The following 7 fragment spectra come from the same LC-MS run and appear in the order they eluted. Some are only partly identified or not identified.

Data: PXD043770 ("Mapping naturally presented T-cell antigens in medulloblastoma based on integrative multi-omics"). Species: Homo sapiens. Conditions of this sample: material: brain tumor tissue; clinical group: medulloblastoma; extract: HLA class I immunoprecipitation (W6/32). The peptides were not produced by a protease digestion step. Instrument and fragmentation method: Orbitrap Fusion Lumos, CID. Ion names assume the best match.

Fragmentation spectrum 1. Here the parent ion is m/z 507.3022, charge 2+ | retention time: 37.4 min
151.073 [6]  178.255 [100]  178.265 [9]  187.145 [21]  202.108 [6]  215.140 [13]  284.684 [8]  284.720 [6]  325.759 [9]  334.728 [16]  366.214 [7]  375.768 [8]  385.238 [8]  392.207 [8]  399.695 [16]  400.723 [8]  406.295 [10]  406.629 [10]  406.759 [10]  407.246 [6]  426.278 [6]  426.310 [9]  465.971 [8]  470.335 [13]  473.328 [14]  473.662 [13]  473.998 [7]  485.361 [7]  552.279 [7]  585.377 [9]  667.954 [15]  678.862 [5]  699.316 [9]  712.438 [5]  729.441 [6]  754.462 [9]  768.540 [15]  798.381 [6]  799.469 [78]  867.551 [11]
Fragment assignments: 470.335 (y4); 712.438 (y6 +NQ); 799.469 (y7 +S); 215.140 (b2 +TL); 187.145 (a2)
Interpretation: TLSNQPLLK (confidence 75%)
Looks chimeric with: SEVM[+15.9949]GEPHL/2 at m/z 507.73, with 366.214 (y3); 552.279 (y5); 699.316 (y6); 798.381 (y7)

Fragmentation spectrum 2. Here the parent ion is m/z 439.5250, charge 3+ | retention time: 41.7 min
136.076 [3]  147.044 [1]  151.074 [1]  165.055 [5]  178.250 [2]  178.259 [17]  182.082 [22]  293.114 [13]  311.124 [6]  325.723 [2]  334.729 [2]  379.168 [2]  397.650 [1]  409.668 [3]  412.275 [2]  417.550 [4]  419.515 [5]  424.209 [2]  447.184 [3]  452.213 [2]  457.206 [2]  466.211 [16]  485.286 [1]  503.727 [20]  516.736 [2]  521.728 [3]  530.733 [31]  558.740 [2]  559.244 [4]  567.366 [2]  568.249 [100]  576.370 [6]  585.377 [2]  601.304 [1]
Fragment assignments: none made
Interpretation: unassigned

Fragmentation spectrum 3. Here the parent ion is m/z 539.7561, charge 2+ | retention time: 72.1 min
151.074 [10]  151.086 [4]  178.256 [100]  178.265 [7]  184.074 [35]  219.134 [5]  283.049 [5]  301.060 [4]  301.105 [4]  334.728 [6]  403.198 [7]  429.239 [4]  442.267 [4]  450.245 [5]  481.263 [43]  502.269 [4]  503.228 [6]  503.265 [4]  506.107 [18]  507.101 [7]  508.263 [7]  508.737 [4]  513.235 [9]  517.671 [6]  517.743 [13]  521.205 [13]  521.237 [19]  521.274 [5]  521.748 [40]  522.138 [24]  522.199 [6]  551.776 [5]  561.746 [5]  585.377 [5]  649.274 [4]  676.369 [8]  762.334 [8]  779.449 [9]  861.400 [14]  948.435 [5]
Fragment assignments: none made
Interpretation: no confident match

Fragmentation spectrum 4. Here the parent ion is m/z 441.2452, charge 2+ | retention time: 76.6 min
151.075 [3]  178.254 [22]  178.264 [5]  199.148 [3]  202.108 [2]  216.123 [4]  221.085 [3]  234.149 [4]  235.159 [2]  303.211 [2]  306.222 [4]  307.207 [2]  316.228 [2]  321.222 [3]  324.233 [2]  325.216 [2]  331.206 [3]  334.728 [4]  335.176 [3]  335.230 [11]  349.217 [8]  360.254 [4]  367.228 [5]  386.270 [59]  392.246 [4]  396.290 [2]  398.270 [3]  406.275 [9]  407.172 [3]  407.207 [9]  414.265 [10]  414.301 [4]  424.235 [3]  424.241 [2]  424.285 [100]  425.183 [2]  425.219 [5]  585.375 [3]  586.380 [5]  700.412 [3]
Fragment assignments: none made
Interpretation: none found

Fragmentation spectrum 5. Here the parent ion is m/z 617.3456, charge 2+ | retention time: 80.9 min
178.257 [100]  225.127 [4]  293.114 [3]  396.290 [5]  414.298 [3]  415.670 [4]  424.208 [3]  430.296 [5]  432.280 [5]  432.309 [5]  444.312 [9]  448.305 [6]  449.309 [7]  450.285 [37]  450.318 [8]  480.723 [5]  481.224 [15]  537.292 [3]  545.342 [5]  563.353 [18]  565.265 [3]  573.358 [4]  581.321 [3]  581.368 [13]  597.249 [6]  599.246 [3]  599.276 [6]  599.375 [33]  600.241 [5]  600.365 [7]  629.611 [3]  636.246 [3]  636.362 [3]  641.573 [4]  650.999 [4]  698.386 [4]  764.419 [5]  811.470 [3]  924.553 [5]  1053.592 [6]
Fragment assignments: none made
Interpretation: no confident match
Several fragments fit a peptide of similar m/z: SIGNVQVLLEY/2 at m/z 617.84, with 424.208 (y3); 537.292 (y4); 636.362 (y5); 698.386 (b7); 764.419 (y6); 811.470 (b8); 924.553 (b9); 1053.592 (b10)

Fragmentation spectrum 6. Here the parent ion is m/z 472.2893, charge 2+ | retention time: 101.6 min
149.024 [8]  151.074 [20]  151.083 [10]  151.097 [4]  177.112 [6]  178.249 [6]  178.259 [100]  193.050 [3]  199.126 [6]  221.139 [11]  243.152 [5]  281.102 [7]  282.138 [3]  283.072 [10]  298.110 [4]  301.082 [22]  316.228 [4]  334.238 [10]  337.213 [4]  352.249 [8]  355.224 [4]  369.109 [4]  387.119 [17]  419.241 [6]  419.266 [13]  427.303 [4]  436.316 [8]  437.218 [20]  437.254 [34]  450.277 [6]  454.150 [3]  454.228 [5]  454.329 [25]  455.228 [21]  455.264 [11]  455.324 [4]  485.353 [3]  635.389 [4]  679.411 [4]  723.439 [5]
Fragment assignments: none made
Interpretation: unknown

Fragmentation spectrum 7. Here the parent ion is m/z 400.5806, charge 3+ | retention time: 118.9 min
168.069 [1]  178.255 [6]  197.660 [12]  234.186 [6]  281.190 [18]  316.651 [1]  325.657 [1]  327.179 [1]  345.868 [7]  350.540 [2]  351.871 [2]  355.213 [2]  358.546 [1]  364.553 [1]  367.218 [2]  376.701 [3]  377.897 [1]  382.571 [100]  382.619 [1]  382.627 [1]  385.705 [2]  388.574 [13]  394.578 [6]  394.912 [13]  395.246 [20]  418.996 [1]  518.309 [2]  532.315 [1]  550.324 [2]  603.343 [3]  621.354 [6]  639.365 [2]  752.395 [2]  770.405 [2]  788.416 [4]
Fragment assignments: none made
Interpretation: unknown